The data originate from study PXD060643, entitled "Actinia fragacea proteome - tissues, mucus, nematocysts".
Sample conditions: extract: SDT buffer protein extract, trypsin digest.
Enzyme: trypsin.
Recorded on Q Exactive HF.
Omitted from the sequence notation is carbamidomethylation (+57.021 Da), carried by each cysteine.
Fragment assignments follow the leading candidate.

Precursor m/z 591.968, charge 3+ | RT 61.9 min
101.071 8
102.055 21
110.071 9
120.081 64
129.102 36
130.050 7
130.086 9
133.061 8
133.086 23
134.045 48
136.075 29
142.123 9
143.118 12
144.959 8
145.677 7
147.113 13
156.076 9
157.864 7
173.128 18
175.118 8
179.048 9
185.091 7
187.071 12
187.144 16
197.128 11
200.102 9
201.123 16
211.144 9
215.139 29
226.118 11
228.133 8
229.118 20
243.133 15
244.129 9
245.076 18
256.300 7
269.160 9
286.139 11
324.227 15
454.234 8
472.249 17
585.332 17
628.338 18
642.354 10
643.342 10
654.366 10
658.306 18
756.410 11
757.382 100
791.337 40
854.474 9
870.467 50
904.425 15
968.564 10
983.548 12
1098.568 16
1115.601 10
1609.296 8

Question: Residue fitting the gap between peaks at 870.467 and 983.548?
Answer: The residue mass of leucine or isoleucine (L/I) is 113.084, which matches the gap of 113.081.

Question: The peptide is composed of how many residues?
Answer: 16 residues.

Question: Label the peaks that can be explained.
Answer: y1+ (134.045); y7+ (791.337); y8+ (904.425); b4+ (472.249); b5+ (585.332); b6+ (642.354); b7+ (757.382); b8+ (870.467); b9+ (983.548); b10+ (1098.568); b14++ (756.410); y2-H2O+ (245.076); y6-H2O+ (658.306); b2-NH3++ (120.081); b4-H2O+ (454.234); b12-H2O++ (654.366); int EG (187.071); int TI-CO (187.144); int TI-H2O (197.128); int DL-CO (201.123); int TI (215.139); int DL (229.118); int DK (244.129); int IGD (286.139); Imm-E (102.055)

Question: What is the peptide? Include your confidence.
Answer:
- VRDTIGDLLDKVEGED (very strong, 99%)

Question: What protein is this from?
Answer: Transcriptional activator protein Pur-beta-like isoform X1 (LOC116306205, A0A6P8IY80, Actinia tenebrosa), residues 240 to 255.

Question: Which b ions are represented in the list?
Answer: b4, b5, b6, b7, b8, b9, b10 and b14.

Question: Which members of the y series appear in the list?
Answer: y1, y7 and y8.